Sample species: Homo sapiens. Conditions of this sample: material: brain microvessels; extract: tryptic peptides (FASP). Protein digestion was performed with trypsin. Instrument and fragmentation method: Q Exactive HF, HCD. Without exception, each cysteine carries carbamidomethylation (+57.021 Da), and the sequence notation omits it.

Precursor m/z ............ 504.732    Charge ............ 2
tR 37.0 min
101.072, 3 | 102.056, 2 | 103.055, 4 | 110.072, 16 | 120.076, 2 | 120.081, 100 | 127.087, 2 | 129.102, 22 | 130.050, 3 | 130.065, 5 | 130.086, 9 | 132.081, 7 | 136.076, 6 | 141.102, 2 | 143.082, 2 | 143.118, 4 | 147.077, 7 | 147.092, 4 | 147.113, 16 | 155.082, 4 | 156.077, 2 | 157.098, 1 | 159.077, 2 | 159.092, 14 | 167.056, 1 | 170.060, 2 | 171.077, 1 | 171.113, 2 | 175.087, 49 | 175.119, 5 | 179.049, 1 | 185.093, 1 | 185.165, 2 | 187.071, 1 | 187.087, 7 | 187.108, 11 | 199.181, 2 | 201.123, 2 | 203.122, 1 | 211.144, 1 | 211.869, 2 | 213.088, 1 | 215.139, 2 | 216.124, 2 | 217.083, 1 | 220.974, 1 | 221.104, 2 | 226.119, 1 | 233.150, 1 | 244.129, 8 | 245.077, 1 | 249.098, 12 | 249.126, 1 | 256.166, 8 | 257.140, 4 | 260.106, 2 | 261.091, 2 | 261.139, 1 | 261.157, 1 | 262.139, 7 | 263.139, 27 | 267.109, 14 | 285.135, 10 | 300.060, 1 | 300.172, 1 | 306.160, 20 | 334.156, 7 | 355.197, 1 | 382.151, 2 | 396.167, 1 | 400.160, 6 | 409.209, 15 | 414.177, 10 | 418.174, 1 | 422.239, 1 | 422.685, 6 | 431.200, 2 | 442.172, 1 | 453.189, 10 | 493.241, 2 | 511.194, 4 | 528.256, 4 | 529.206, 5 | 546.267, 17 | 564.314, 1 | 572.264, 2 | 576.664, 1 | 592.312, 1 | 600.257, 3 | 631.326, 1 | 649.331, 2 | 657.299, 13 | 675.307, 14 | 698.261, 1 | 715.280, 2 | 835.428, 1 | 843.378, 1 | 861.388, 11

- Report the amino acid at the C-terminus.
  Lysine, K.

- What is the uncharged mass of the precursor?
  By the relation M = (m/z − 1.00728) × 2, M is 1007.449 Da.

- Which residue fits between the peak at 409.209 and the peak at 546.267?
  Difference 137.058, in line with histidine (H) (residue mass 137.059).

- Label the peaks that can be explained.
  - 147.113: y1
- 262.139: y2
- 409.209: y3
- 546.267: y4
- 675.307: y5
- 861.388: y6
- 431.200: y6²⁺
- 334.156: b2
- 600.257: b4
- 129.102: y1-H2O
- 130.086: y1-NH3
- 244.129: y2-H2O
- 528.256: y4-H2O
- 657.299: y5-H2O
- 843.378: y6-H2O
- 422.685: y6-NH3²⁺
- 306.160: a2
- 572.264: a4
- 249.098: int EH-H2O
- 257.140: int HF-CO
- 267.109: int EH
- 285.135: int HF
- 396.167: int EHF-H2O
- 400.160: int HFD
- 414.177: int EHF
- 453.189: int WEH
- 529.206: int EHFD
- 102.056: imm E
- 110.072: imm H
- 120.081: imm F
- 159.092: imm W

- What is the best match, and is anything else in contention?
  - FWEHFDK, probability 99%